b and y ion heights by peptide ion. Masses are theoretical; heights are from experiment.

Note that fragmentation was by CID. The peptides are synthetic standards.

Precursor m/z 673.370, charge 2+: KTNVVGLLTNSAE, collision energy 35
219.0975/30 y2+
306.1296/40 y3+
356.7213/20 b7++
420.1725/60 y4+
443.2613/180 b4+
521.2202/320 y5+
542.3297/530 b5+
564.3246/90 b11++
599.3511/360 b6+
634.3043/850 y6+
712.4352/1000 b7+
747.3883/50 y7+
804.4098/460 y8+
825.5193/510 b8+
903.4782/320 y9+
926.5670/170 b9+
1002.5466/20 y10+
1040.6099/110 b10+
1116.5895/20 y11+
1127.6418/120 b11+
1198.6790/100 b12+

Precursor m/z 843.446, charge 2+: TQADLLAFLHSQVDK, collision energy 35
262.1397/20 y2+
301.1506/20 b3+
361.2082/40 y3+
413.7245/30 y7++
416.1776/70 b4+
489.2667/40 y4+
529.2617/80 b5+
555.8007/20 b10++
576.2988/290 y5+
579.3193/10 y10++
635.8613/50 y11++
642.3457/90 b6+
663.3461/20 b12++
693.3748/60 y12++
712.8802/40 b13++
713.3577/560 y6+
728.8934/270 y13++
770.3937/20 b14++
792.9227/20 y14++
826.4418/390 y7+
860.4512/80 b8+
973.5353/830 b9+
1044.5472/1000 y9+
1110.5942/230 b10+
1157.6313/470 y10+
1197.6262/70 b11+
1270.7155/200 y11+
1325.6848/80 b12+
1385.7423/110 y12+
1424.7533/140 b13+
1456.7794/200 y13+
1539.7802/110 b14+

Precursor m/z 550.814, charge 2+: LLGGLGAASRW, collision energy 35
205.0972/60 y1+
227.1754/130 b2+
284.1969/30 b3+
295.6559/30 y5++
324.1666/10 y6++
341.2183/180 b4+
361.1983/60 y2+
409.2194/100 y8++
437.7301/100 y9++
448.2303/220 y3+
448.7693/170 b10++
454.3024/300 b5+
494.2722/300 y10++
511.3239/90 b6+
519.2674/360 y4+
582.3610/90 b7+
590.3045/180 y5+
647.3260/1000 y6+
653.3981/90 b8+
740.4301/30 b9+
760.4100/120 y7+
817.4315/80 y8+
874.4530/750 y9+
896.5312/260 b10+
987.5370/30 y10+

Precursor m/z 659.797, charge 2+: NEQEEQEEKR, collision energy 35
244.0928/227 b2+
303.2139/659 y2+
345.1825/68 y5++
372.1514/318 b3+
409.7038/45 y6++
432.2565/455 y3+
474.2251/68 y7++
501.1940/318 b4+
538.2543/659 y8++
561.2991/386 y4+
572.7413/182 b9++
602.7756/750 y9++
630.2366/318 b5+
689.3577/500 y5+
758.2952/136 b6+
818.4003/1000 y6+
887.3377/205 b7+
947.4429/955 y7+
1016.3803/364 b8+
1075.5015/523 y8+
1144.4753/159 b9+

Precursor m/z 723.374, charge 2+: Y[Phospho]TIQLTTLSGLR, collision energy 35
288.2030/20 y2+
345.2245/260 y3+
430.7636/40 y8++
432.2565/730 y4+
458.1687/120 b3+
494.7929/10 y9++
545.3406/260 y5+
551.3350/110 y10++
586.2272/230 b4+
601.8588/30 y11++
646.3882/540 y6+
699.3113/590 b5+
747.4359/1000 y7+
800.3590/180 b6+
860.5200/720 y8+
901.4067/70 b7+
988.5786/650 y9+
1014.4907/370 b8+
1101.6626/180 y10+
1158.5442/10 b10+
1202.7103/20 y11+
1271.6283/90 b11+

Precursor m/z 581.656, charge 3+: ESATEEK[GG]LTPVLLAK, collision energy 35
218.1499/10 y2+
320.7232/260 y6++
371.2471/160 y7++
427.7891/20 y8++
444.3181/40 y4+
445.1985/10 b7++
501.7405/30 b8++
518.2093/20 b5+
543.3865/630 y5+
548.8581/30 y9++
552.2644/110 b9++
613.3793/30 y10++
640.4392/1000 y6+
647.2519/50 b6+
677.9006/40 y11++
706.8670/20 b12++
728.4245/40 y12++
741.4869/280 y7+
763.9431/70 y13++
854.5710/60 y8+
1002.4738/10 b8+
1103.5215/10 b9+

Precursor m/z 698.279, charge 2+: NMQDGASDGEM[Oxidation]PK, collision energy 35
244.1656/177 y2+
246.0907/118 b2+
374.1493/147 b3+
391.2010/294 y3+
489.1762/235 b4+
520.2436/88 y4+
546.1977/59 b5+
575.7377/588 y11++
577.2650/882 y5+
617.2348/382 b6+
641.2579/265 y12++
692.2920/118 y6+
704.2668/88 b7+
779.3240/1000 y7+
819.2938/88 b8+
850.3611/177 y8+
876.3152/29 b9+
907.3826/618 y9+
1005.3578/206 b10+
1022.4095/647 y10+
1150.4681/382 y11+
1152.3932/177 b11+
1249.4459/59 b12+

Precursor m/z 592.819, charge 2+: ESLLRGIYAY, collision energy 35
182.0812/380 y1+
217.0819/20 b2+
253.1183/540 y2+
328.6899/20 b6++
330.1660/50 b3+
371.6978/20 y6++
416.1816/730 y3+
428.2398/20 y7++
443.2500/50 b4+
466.7636/110 b8++
484.7818/60 y8++
502.2822/840 b9++
528.2979/30 y9++
529.2657/60 y4+
599.3511/120 b5+
656.3726/20 b6+
742.3882/230 y6+
769.4567/1000 b7+
855.4723/150 y7+
932.5200/650 b8+
968.5564/60 y8+
1003.5571/690 b9+

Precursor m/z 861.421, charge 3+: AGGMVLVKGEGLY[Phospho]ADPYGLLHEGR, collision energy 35
249.6246/10 y4++
306.1666/30 y5++
317.1278/50 b4+
361.1830/110 y3+
362.7086/10 y6++
391.2194/80 y7++
416.1962/100 b5+
472.7511/60 y8++
498.2419/370 y4+
500.2682/20 b11++
521.2775/1000 y9++
529.2803/170 b6+
556.8102/30 b12++
578.7909/80 y10++
611.3260/410 y5+
614.3094/60 y11++
628.3487/190 b7+
678.3251/40 b13++
713.8436/30 b14++
724.4100/110 y6+
735.8243/70 y12++
756.4437/150 b8+
771.3571/90 b15++
781.4315/530 y7+
792.3663/50 y13++
813.4651/70 b9+
819.8835/20 b16++
820.8771/180 y14++
885.3984/20 y15++
913.9091/170 y16++
929.9259/110 b18++
942.5077/130 b10+
944.4948/190 y8+
977.9565/400 y17++
986.4680/60 b19++
999.5292/60 b11+
1027.4907/110 y18++
1041.5476/770 y9+
1043.0100/390 b20++
1084.0328/390 y19++
1111.5394/90 b21++
1112.6133/140 b12+
1133.5670/130 y20++
1156.5746/140 y10+
1176.0607/110 b22++
1199.0873/10 y21++
1227.6117/90 y11+
1355.6429/20 b13+
1426.6801/40 b14+
1470.6414/30 y12+
1541.7069/400 b15+
1640.7468/10 y14+
1801.8230/10 b17+

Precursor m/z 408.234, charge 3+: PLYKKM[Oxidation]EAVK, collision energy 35
147.1128/50 y1+
211.1441/130 b2+
246.1812/10 y2+
315.7023/40 b5++
317.2183/20 y3+
361.1993/30 y6++
374.2074/50 b3+
389.2200/50 b6++
425.2468/30 y7++
446.2609/20 y4+
453.7413/20 b7++
489.2599/60 b8++
502.3024/40 b4+
506.7784/1000 y8++
538.7941/240 b9++
563.3204/480 y9++
593.2963/30 y5+
721.3913/40 y6+

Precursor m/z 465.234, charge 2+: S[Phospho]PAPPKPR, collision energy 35
175.1190/20 y1+
265.0584/90 b2+
272.1717/80 y2+
297.6897/1000 y5++
333.2083/210 y6++
336.0955/130 b3+
381.7347/370 y7++
400.2667/10 y3+
433.1483/60 b4+
497.3195/70 y4+
594.3722/640 y5+
658.2960/20 b6+
755.3488/20 b7+

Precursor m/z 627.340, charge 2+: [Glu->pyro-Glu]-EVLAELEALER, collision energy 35
304.1616/500 y2+
324.1918/370 b3+
395.2289/540 b4+
417.2456/350 y3+
465.7482/40 y8++
488.2827/670 y4+
522.2902/460 y9++
524.2715/740 b5+
617.3253/770 y5+
637.3555/210 b6+
730.4094/1000 y6+
766.3981/470 b7+
837.4352/370 b8+
859.4520/850 y7+
930.4891/190 y8+
950.5193/540 b9+
1079.5619/160 b10+